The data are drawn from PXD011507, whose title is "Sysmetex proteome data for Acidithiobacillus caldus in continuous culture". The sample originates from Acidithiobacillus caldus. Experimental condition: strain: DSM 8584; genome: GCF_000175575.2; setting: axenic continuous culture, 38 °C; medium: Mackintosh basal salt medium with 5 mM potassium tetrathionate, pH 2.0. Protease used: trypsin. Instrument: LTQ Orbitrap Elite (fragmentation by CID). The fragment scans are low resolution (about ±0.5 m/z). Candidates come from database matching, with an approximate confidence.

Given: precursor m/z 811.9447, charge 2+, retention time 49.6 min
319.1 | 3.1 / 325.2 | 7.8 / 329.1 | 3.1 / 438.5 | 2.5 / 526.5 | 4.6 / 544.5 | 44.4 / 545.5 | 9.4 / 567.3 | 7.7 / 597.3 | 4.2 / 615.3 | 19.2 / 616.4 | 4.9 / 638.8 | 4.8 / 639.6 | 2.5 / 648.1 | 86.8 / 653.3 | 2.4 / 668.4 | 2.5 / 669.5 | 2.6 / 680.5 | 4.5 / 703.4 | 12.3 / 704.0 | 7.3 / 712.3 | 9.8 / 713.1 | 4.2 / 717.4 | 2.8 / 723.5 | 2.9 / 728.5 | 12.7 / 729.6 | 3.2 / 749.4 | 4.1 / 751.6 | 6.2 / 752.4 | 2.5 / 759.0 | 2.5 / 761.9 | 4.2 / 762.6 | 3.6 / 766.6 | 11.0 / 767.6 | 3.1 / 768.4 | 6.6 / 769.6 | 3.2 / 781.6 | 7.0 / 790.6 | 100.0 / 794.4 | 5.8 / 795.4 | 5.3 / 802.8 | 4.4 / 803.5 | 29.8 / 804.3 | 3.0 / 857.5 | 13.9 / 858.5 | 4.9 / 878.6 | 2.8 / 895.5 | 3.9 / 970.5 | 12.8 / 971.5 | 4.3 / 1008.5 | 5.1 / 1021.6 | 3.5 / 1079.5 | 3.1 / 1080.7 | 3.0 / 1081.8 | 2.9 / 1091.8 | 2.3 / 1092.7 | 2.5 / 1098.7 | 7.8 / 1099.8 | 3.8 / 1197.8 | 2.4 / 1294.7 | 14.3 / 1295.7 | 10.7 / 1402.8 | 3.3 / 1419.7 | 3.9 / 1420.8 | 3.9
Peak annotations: 319.1 y3, 329.1 b3, 544.5 y5, 545.5 y5 isotope, 597.3 y6-H2O, 615.3 y6, 616.4 y6 isotope, 648.1 y12++, 653.3 b6, 703.4 y13-H2O++, 712.3 y13++, 728.5 y7, 729.6 y7 isotope, 749.4 b7-NH3, 761.9 y14++, 766.6 b7, 767.6 b7 isotope, 857.5 y8, 858.5 y8 isotope, 895.5 b8, 970.5 y9, 971.5 y9 isotope, 1008.5 b9, 1079.5 b10, 1098.7 y10, 1099.8 y10 isotope, 1197.8 y11, 1294.7 y12, 1295.7 y12 isotope, 1402.8 b13-NH3, 1419.7 b13, 1420.8 b13 isotope
Call: [+43.0058]-GVEPVQLEIAPKDGK
Match probability: 0.85
Competing matches: -
Elemental formula: C71H119N19O24; Error: +4.5 ppm; Intensity explained: 57%; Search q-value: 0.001; Protein's organism: Acidithiobacillus caldus; Order taken from the database: P11-K12, G14-K15